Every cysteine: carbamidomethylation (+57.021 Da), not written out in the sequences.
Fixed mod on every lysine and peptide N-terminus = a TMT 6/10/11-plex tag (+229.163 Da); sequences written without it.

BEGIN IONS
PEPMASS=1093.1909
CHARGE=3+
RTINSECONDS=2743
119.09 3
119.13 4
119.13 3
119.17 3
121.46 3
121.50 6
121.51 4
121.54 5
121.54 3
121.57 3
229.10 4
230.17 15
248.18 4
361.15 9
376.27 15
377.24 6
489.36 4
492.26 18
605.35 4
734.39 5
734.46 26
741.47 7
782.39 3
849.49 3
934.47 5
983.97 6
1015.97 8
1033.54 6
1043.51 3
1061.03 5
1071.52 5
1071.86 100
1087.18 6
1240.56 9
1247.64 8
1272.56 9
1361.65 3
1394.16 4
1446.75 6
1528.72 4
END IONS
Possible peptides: {"FDIEAEVVDRCPTSCM[Oxidation]SWDGSTLK": "98%"}
Modifications: oxidation on M16; Theoretical neutral mass: 3276.5507 Da; Precursor error: +0.1 ppm; Share of listed intensity explained: 71%; Bonds covered: 12 of 23; Protein's organism: Oceanidesulfovibrio marinus; Precursor neutral mass: 3276.551 Da; Residues whose order the peaks leave open: A5-E6, V8-D9, R10-C11, P12-W18, G20-T22
Assignments:
intact tag 230.17
y1 376.27
b1 377.24
y2 489.36
b2 492.26
b3 605.35
b4 734.39
y5 734.46
b11^2 782.39
y6 849.49
b6 934.47
y15-64^2 983.97
y15^2 1015.97
b7 1033.54
precursor-64^3 1071.86
precursor-18^3 1087.18
b9 1247.64
b19^2 1272.56

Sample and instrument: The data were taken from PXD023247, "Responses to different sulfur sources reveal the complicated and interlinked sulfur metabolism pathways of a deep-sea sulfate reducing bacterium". The sample analysed here came from Oceanidesulfovibrio marinus. Sample conditions: run type: fraction series; strain: CS1; material: cells. Digestion enzyme: trypsin. Spectra were acquired by HCD fragmentation; the instrument was Q Exactive Plus.